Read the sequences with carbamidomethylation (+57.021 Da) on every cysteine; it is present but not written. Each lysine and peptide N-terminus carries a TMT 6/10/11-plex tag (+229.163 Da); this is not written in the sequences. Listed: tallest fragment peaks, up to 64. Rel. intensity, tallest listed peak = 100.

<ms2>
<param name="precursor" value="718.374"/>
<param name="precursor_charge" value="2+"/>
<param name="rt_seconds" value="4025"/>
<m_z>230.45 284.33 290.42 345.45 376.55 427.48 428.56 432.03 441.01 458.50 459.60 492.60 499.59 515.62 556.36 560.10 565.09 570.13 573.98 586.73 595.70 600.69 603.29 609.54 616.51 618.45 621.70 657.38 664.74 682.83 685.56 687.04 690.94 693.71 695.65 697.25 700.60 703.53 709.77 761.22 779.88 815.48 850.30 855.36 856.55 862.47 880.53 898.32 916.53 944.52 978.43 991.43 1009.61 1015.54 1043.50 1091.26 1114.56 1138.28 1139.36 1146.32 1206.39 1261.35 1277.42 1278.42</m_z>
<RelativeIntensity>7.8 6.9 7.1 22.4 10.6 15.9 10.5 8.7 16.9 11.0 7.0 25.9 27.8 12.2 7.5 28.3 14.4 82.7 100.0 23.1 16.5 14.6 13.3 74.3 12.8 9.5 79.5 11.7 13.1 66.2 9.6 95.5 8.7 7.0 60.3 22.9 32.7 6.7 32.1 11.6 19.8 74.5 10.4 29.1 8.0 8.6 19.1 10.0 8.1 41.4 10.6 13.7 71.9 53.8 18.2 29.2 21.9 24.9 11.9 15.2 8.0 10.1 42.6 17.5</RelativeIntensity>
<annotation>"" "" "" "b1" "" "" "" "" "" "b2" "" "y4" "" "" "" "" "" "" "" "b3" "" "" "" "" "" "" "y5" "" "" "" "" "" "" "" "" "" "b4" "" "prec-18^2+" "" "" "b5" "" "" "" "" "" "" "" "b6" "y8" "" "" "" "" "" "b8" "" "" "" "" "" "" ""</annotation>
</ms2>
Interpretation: DLQNDEVAFR, probability 99%
Elemental formula: C59[13C]4H99N16[15N]O21; Theoretical neutral mass: 1434.7306 Da; Explained intensity: 23%; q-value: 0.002; Source protein: Small ribosomal subunit protein eS1 (RPS3A, P61247); Location: 73-82; Protein's organism: Homo sapiens; Observed mass: 1434.733 Da; Order not fixed by the main ion series: V7-A8, F9-R10

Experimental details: Species sampled: Homo sapiens. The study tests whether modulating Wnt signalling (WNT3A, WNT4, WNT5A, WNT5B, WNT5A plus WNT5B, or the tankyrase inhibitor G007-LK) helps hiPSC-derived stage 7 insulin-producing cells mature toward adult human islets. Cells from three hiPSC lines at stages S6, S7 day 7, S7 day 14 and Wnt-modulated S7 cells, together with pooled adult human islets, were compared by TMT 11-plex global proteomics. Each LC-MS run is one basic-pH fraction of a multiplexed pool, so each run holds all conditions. Sample conditions: run type: fraction series; material: hiPSC-derived pancreatic endocrine cells and adult pancreatic islets (mixed in TMT pool); extract: basic pH reversed-phase peptide fraction. The enzyme used for digestion was trypsin. The measurements used Orbitrap Fusion as the mass spectrometer and CID for fragmentation. MS2 resolution: low (0.5 m/z tolerance).